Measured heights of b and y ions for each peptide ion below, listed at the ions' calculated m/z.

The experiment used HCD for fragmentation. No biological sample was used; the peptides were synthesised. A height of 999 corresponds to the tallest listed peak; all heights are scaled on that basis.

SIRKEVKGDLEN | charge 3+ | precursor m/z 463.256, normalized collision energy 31
133.061	999	y1
201.123	50	b2
262.103	10	y2
307.685	30	b5^2+
357.224	50	b3
421.266	90	b7^2+
449.777	40	b8^2+
485.319	40	b4
507.291	300	b9^2+
563.833	629	b10^2+
614.362	210	b5
628.354	719	b11^2+
713.430	70	b6
841.525	50	b7
1013.574	10	b9

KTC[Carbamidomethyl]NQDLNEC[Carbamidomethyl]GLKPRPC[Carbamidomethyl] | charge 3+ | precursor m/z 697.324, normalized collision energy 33
179.048	120	y1
230.150	60	b2
276.101	180	y2
316.645	10	b5^2+
329.179	40	y5^2+
374.158	40	b6^2+
390.181	40	b3
414.231	50	y7^2+
432.202	40	y3
487.722	10	b8^2+
494.247	190	y8^2+
504.223	20	b4
529.255	999	y4
552.243	60	b9^2+
558.768	50	y9^2+
615.790	80	y10^2+
632.282	40	b5
657.350	280	y5
672.332	70	y11^2+
729.845	70	y12^2+
747.309	170	b6
770.434	70	y6
793.874	40	y13^2+
827.456	240	y7
850.896	60	y14^2+
860.393	80	b7
930.911	60	y15^2+
974.436	50	b8
981.435	70	y16^2+
987.486	150	y8
1103.479	30	b9
1116.529	50	y9
1230.572	50	y10

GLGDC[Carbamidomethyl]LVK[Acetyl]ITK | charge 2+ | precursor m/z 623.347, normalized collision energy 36
147.113	230	y1
171.113	589	b2
228.134	150	b3
248.160	599	y2
343.161	130	b4
361.245	400	y3
452.270	130	y7^2+
503.192	50	b5
531.350	999	y4
616.276	70	b6
630.419	979	y5
715.344	220	b7
743.503	519	y6
885.450	10	b8
903.533	400	y7
1018.560	130	y8
1075.582	579	y9

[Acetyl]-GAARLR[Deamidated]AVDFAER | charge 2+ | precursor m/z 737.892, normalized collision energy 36
171.076	130	b2
175.119	569	y1
242.114	180	b3
398.215	100	b4
522.267	999	y4
637.294	70	y5
668.384	30	b6
736.362	110	y6
739.421	30	b7
807.400	280	y7
838.489	40	b8
953.516	539	b9
964.485	30	y8
1100.585	40	b10

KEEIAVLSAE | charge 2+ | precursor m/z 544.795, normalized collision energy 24
148.060	999	y1
219.098	679	y2
258.145	20	b2
306.130	430	y3
335.692	30	b6^2+
387.187	30	b3
392.234	110	b7^2+
419.214	360	y4
435.750	150	b8^2+
471.269	20	b9^2+
500.271	110	b4
518.282	60	y5
571.309	150	b5
589.319	40	y6
670.377	519	b6
783.461	440	b7
870.493	300	b8
941.530	240	b9

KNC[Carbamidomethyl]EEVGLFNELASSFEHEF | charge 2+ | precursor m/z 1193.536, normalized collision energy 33
166.086	20	y1
243.145	160	b2
403.176	140	b3
432.188	999	y3
532.218	140	b4
561.230	240	y4
660.798	140	b11^2+
661.261	310	b5
708.299	160	y5
752.859	40	b13^2+
760.329	509	b6
795.331	310	y6
817.351	110	b7
882.363	440	y7
913.425	70	b16^2+
930.435	300	b8
953.400	370	y8
1046.476	90	b18^2+
1066.484	190	y9
1077.503	160	b9
1110.997	110	b19^2+
1191.546	60	b10
1195.527	90	y10
1309.570	130	y11
1320.589	70	b11
1433.673	50	b12
1456.638	60	y12

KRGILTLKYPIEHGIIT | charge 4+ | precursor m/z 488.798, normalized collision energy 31
120.066	360	y1
233.150	40	y2
284.700	10	b5^2+
335.224	20	b6^2+
391.766	30	b7^2+
455.813	90	b8^2+
517.312	180	b13^3+
536.319	999	b14^3+
537.345	200	b9^2+
537.655	20	y14^3+
574.014	200	b15^3+
611.708	30	b16^3+
642.414	10	b11^2+
669.441	10	b6
706.935	80	b12^2+
775.464	10	b13^2+
803.975	70	b14^2+
860.517	40	b15^2+

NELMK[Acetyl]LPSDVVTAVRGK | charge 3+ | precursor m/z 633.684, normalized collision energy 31
147.113	50	y1
244.093	440	b2
316.198	30	y6^2+
357.177	330	b3
365.732	90	y7^2+
459.304	30	y4
488.217	40	b4
530.341	110	y5
564.822	619	y11^2+
621.364	420	y12^2+
631.389	390	y6
658.323	90	b5
706.417	240	y13^2+
730.457	250	y7
771.407	50	b6
771.937	210	y14^2+
828.479	140	y15^2+
829.525	120	y8
944.552	80	y9
1031.584	90	y10
1128.637	999	y11
1241.721	130	y12

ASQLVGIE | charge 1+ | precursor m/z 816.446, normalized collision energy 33
148.060	80	y1
159.076	30	b2
261.145	80	y2
287.135	999	b3
318.166	50	y3
400.219	919	b4
417.234	120	y4
499.287	150	b5
530.318	20	y5
556.309	220	b6
669.393	60	b7

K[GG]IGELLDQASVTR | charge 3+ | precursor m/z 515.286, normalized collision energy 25
175.119	40	y1
231.637	20	y4^2+
267.156	20	y5^2+
276.167	130	y2
328.192	20	b5^2+
331.185	70	y6^2+
356.229	140	b2
375.235	180	y3
384.734	70	b6^2+
388.698	100	y7^2+
442.248	190	b7^2+
445.241	30	y8^2+
462.267	999	y4
501.783	10	y9^2+
506.277	110	b8^2+
533.304	869	y5
541.796	100	b9^2+
542.293	190	b4
585.312	10	b10^2+
594.815	10	y11^2+
655.377	909	b5
661.363	350	y6
768.461	460	b6
776.390	460	y7
883.488	220	b7
889.474	30	y8
1011.547	60	b8

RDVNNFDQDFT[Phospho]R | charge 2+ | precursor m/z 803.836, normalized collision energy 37
175.119	360	y1
272.135	180	b2
485.247	80	b4
599.290	90	b5
861.385	939	b7
989.444	90	b8
1104.470	999	b9

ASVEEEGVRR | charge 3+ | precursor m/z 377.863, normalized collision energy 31
159.076	160	b2
175.119	380	y1
244.159	120	y4^2+
308.680	150	y5^2+
331.220	30	y2
373.201	380	y6^2+
437.723	979	y7^2+
487.257	999	y8^2+
530.773	999	y9^2+
616.353	30	y5
745.395	20	y6
874.438	30	y7